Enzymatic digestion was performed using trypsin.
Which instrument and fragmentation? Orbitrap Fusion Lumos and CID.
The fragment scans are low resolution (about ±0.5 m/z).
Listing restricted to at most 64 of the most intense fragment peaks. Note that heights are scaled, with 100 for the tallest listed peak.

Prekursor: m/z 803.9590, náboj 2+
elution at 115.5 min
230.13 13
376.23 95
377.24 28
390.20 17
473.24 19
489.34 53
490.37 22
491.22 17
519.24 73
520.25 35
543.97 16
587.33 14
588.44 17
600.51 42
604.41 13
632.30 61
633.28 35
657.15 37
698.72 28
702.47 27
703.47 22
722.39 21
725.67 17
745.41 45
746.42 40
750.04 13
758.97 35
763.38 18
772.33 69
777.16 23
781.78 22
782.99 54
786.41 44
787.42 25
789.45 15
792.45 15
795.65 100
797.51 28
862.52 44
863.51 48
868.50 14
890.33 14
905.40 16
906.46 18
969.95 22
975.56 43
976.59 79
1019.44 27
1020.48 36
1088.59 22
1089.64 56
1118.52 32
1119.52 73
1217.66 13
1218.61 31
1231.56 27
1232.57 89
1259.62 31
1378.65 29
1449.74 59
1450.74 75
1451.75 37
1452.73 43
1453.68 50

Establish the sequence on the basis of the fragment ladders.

A neutral mass of 1605.903 Da follows from the precursor at m/z 803.9590 with charge 2+.

In the y series, reading runs from the C-terminus and begins at water plus a proton (19.018):
y1 376.23: +357.21 = K(+229.16)
y2 489.34: +113.11 = L/I
y3 588.44: +99.10 = V
y4 702.47: +114.03 = N
y5 862.52: +160.05 = C(+57.02)
y6 975.56: +113.04 = L/I
y7 1088.59: +113.03 = L/I
y8 1217.66: +129.07 = E
Final y -> MH+: 389.25 = C(+57.02) with the terminal +229.16

b series (read from the N-terminus; start 1.007, a proton):
b1 390.20: +389.19 = C(+57.02) with the terminal +229.16
b2 519.24: +129.04 = E
b3 632.30: +113.06 = L/I
b4 745.41: +113.11 = L/I
b5 905.40: +159.99 = C(+57.02)
b6 1019.44: +114.04 = N
b7 1118.52: +99.08 = V
b8 1231.56: +113.04 = L/I
How far from the last b ion to MH+ minus water? 357.34 = K(+229.16)

Assigned peptide (tmt)-C(cam)EILC(cam)NVIK(tmt), theoretical mass 1605.899 Da. The ladders do not distinguish L from I.

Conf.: almost certain
Peaks accounted for: y1 (376.23) | y2 (489.34) | y3 (588.44) | y4 (702.47) | y5 (862.52) | y6 (975.56) | y7 (1088.59) | y8 (1217.66) | b1 (390.20) | b2 (519.24) | b3 (632.30) | b4 (745.41) | b5 (905.40) | b6 (1019.44) | b7 (1118.52) | b8 (1231.56) | a3 (604.41) | y1 M+1 (377.24) | y2 M+1 (490.37)